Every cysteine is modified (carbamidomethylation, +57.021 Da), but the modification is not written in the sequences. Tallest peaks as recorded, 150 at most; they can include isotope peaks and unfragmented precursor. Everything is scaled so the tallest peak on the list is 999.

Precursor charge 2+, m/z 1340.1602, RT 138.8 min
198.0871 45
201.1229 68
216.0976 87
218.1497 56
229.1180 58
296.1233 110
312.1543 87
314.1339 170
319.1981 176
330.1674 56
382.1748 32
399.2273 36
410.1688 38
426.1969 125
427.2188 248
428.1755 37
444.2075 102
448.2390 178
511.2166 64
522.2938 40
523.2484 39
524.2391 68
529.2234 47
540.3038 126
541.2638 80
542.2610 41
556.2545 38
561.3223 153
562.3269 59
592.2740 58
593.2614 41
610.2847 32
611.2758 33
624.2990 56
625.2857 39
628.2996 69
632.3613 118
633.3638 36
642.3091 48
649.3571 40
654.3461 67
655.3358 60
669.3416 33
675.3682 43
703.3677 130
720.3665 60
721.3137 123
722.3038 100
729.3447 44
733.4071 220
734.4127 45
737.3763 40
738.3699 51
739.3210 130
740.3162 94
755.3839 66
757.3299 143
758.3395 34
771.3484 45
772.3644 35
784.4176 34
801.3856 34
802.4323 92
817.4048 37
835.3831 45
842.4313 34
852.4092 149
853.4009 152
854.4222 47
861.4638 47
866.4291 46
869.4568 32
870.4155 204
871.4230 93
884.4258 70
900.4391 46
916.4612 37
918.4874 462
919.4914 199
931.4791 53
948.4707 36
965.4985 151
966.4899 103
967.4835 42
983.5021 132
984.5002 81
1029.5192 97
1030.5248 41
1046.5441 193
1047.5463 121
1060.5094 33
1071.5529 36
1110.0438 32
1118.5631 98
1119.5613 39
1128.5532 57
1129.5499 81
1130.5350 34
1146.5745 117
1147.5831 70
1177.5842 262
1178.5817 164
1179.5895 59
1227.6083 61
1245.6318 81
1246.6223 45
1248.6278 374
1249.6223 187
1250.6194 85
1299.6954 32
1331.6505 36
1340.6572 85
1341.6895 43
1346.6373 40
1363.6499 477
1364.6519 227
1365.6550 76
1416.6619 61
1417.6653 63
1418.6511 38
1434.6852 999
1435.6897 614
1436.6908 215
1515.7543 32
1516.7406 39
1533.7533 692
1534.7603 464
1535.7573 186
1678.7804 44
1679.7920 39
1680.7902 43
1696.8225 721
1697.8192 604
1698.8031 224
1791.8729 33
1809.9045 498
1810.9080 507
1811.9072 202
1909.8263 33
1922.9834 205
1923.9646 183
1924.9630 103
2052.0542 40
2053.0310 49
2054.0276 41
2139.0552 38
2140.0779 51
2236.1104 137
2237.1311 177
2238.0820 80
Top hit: EVTNPSEILYVADAMQGQTALETAK (very strong, 99%)
Chemical formula: C115H187N29O42S; Calculated mass: 2678.3109 Da; Bond coverage: 21 of 24; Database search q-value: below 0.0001; Source protein: Signal recognition particle protein (ffh, O67615); Taxon: Aquifex aeolicus
Fragment ions: 198.0871: internal TN-H2O, 201.1229: a_2, 216.0976: internal TN, 218.1497: y_2, 229.1180: b_2, 296.1233: internal PSE-H2O, 312.1543: b_3-H2O, 314.1339: internal PSE, 319.1981: y_3, 330.1674: b_3, 426.1969: b_4-H2O, 427.2188: internal PSEI, 428.1755: internal NPSE, 444.2075: b_4, 448.2390: y_4, 523.2484: b_5-H2O, 524.2391: b_5-NH3, 540.3038: internal PSEIL, 541.2638: b_5, 561.3223: y_5, 562.3269: y_5 M+1, 610.2847: b_6-H2O, 632.3613: y_6, 633.3638: y_6 M+1, 703.3677: internal PSEILY, 729.3447: a_7, 733.4071: y_7, 734.4127: y_7 M+1, 739.3210: b_7-H2O, 757.3299: b_7, 758.3395: b_7 M+1, 852.4092: b_8-H2O, 861.4638: y_8, 870.4155: b_8, 871.4230: b_8 M+1, 918.4874: y_9, 919.4914: y_9 M+1, 965.4985: b_9-H2O, 983.5021: b_9, 984.5002: b_9 M+1, 1029.5192: y_10-NH3, 1030.5248: y_10-NH3 M+1, 1046.5441: y_10, 1047.5463: y_10 M+1, 1110.0438: y_21-NH3^2, 1118.5631: y_21^2, 1128.5532: b_10-H2O, 1146.5745: b_10, 1147.5831: b_10 M+1, 1177.5842: y_11, 1178.5817: y_11 M+1, 1179.5895: y_11 M+2, 1245.6318: b_11, 1248.6278: y_12, 1249.6223: y_12 M+1, 1250.6194: y_12 M+2, 1331.6505: parent-NH3^2, 1363.6499: y_13, 1364.6519: y_13 M+1, 1365.6550: y_13 M+2, 1417.6653: y_14-NH3, 1434.6852: y_14, 1435.6897: y_14 M+1, 1436.6908: y_14 M+2, 1515.7543: y_15-H2O, 1516.7406: y_15-NH3, 1533.7533: y_15, 1534.7603: y_15 M+1, 1535.7573: y_15 M+2, 1696.8225: y_16, 1697.8192: y_16 M+1, 1809.9045: y_17, 1810.9080: y_17 M+1, 1811.9072: y_17 M+2, 1922.9834: y_18, 2139.0552: y_20, 2236.1104: y_21, 2237.1311: y_21 M+1

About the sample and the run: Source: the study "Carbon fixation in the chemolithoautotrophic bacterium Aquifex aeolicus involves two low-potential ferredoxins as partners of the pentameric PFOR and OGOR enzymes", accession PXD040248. The sample was sourced from Aquifex aeolicus. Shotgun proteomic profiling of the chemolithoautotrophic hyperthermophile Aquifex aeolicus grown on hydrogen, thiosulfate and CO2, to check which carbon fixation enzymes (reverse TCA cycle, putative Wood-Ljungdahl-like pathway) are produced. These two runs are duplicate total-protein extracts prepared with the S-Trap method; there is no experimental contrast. Peptides were produced with trypsin as the protease. Acquired on Q Exactive with HCD.